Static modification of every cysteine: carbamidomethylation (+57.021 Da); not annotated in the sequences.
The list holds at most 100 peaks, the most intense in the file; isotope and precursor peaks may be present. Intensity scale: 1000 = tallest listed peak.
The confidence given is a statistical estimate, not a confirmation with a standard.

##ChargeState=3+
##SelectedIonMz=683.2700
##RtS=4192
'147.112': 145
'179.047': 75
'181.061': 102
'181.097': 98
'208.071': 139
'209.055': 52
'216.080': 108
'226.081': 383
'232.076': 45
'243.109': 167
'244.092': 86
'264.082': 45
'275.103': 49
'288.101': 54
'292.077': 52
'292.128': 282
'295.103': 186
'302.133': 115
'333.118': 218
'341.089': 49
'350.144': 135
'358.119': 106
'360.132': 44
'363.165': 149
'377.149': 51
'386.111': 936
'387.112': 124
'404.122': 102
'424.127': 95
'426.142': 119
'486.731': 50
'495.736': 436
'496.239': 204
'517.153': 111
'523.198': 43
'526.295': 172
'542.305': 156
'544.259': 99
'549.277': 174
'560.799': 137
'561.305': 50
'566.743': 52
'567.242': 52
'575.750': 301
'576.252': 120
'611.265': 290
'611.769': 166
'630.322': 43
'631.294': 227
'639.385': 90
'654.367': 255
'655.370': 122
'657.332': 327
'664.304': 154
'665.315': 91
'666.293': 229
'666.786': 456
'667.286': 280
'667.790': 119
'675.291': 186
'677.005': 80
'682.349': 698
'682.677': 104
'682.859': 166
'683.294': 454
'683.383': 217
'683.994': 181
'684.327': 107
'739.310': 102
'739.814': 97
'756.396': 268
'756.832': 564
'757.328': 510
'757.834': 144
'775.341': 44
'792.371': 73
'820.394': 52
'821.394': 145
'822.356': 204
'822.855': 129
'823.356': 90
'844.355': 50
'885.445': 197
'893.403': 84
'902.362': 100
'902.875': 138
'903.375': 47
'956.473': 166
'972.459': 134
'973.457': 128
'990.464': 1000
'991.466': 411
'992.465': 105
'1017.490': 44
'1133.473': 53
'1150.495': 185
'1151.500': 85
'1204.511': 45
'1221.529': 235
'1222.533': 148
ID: ENCMYQACPTQDCNKK at M+1
Certainty: fairly confident, 90%
PTMs: only the fixed ones; Molecular formula: C80H127N25O30S4; Share of listed intensity explained: 60%; Backbone bonds with an ion: 12 of 15; Protein: Replication protein A 70 kDa DNA-binding subunit (RPA1, P27694); Protein positions: 474-489; Organism: Homo sapiens; Neutral mass: 2046.788 Da (M+1 peak)
Fragment matches:
- y1, 147.112
- y4, 549.277
- y5, 664.304
- y6, 792.371
- y7, 893.403
- y8, 990.464
- y8 2+, 495.736
- y9, 1150.495
- y9 2+, 575.750
- y10, 1221.529
- y10 2+, 611.265
- y11 2+, 675.291
- y12 2+, 756.832
- y13 2+, 822.356
- y14 2+, 902.362
- b2, 244.092
- b3, 404.122
- y6-NH3, 775.341
- y8-H2O, 972.459
- y8-H2O 2+, 486.731
- y9-NH3, 1133.473
- y9-H2O 2+, 566.743
- y10-NH3, 1204.511
- y11-H2O 2+, 666.293
- y11-NH3 2+, 666.786
- b2-H2O, 226.081
- b3-H2O, 386.111
- b4-H2O, 517.153
- internal AC, 232.076
- internal CM-CO, 264.082
- internal CM, 292.077
- internal YQ, 292.128
- internal QAC, 360.132
- internal YQA, 363.165
- internal YQAC, 523.198
- b3-H2O iso1, 387.112
- y8 2+ iso1, 496.239
- y9-H2O 2+ iso1, 567.242
- y9 2+ iso1, 576.252
- y10 2+ iso1, 611.769
- y11-NH3 2+ iso1, 667.286
- y11-NH3 2+ iso2, 667.790
- y12 2+ iso1, 757.328
- y12 2+ iso2, 757.834
- y13 2+ iso1, 822.855
- y13 2+ iso2, 823.356
- y8-H2O iso1, 973.457
- y8 iso1, 991.466
- y8 iso2, 992.465
- y9 iso1, 1151.500
- y10 iso1, 1222.533

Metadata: The sample analysed here came from Homo sapiens. The study asks whether the DNA methyltransferase inhibitor decitabine (5-aza-2'-deoxycytidine) induces presentation of new HLA peptides, especially from cancer/testis antigens, in three human glioblastoma cell lines. HLA peptidomes of treated and untreated cells were analysed by LC-MS/MS alongside transcriptomes and proteomes. Recorded for this sample: material: glioblastoma cell line cells. Precursors were fragmented using HCD.